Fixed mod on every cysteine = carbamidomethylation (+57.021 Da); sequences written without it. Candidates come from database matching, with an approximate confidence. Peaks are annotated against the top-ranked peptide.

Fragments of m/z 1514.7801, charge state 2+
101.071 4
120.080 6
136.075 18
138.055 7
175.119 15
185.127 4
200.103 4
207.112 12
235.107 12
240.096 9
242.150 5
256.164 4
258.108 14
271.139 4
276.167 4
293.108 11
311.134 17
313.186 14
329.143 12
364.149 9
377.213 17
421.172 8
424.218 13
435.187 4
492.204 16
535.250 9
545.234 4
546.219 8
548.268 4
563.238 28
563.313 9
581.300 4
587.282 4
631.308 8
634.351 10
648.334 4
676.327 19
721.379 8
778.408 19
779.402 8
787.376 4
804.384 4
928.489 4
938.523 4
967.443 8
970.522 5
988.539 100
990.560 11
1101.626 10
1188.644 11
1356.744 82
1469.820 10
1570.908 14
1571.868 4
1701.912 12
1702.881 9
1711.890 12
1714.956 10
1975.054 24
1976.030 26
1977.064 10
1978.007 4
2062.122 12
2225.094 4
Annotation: [(175.119, "y1 +R"), (276.167, "y2 +T"), (377.213, "y3 +T"), (563.313, "y5 +SV"), (634.351, "y6 +A"), (721.379, "y7 +S"), (778.408, "y8 +G"), (988.539, "y10 +PL"), (1101.626, "y11 +L"), (1188.644, "y12 +S"), (1356.744, "y14 +PA"), (1469.820, "y15 +L"), (1570.908, "y16 +T"), (1714.956, "y18 +GS"), (1975.054, "y20 +PY"), (2062.122, "y21 +S"), (235.107, "b2 +AY"), (364.149, "b3 +E"), (492.204, "b4 +Q"), (563.238, "b5 +A"), (676.327, "b6 +L"), (804.384, "b7 +Q"), (967.443, "b8 +Y"), (970.522, "y10-H2O"), (545.234, "b5-H2O"), (546.219, "b5-NH3"), (787.376, "b7-NH3"), (207.112, "a2"), (535.250, "a5"), (648.334, "a6"), (185.127, "int. AL"), (200.103, "int. QA"), (240.096, "int. EQ-H2O"), (242.150, "int. LQ"), (258.108, "int. EQ"), (311.134, "int. EQA-H2O"), (313.186, "int. QAL"), (329.143, "int. EQA"), (421.172, "int. YEQ"), (101.071, "imm Q"), (136.075, "imm Y")]
Call: AYEQALQYSPYGSTLPASLPLGSASVTTR
Certainty: 99%
Modifications: none
Calculated mass: 3027.5189 Da
Mass error: +8.8 ppm
Cleavages seen: 22 of 28
Neutral mass: 3027.546 Da
Residues the ladder does not order: A1-Y2, P10-Y11, G12-S13, P16-A17, P20-L21, S25-V26

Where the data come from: The sample comes from Homo sapiens. Sample conditions: material: breast tumour tissue (FFPE) spiked with super-SILAC mix. The proteins were cleaved with trypsin. The method of fragmentation was HCD.